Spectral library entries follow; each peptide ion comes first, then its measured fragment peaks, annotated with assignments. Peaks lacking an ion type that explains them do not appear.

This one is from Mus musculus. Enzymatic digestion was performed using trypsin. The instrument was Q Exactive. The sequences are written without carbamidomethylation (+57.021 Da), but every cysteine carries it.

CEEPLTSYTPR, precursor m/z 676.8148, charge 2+
(102.056 14) imm E
(133.044 30) a1
(136.077 26) imm Y
(158.093 10) y1-NH3
(175.120 72) y1
(211.145 11) int(PL)
(262.088 60) a2
(272.173 17) y2
(290.082 65) b2
(419.123 27) b3
(623.312 20) y5
(724.362 22) y6
(934.504 100) y8
(1063.531 19) y9
Reliability: 0.99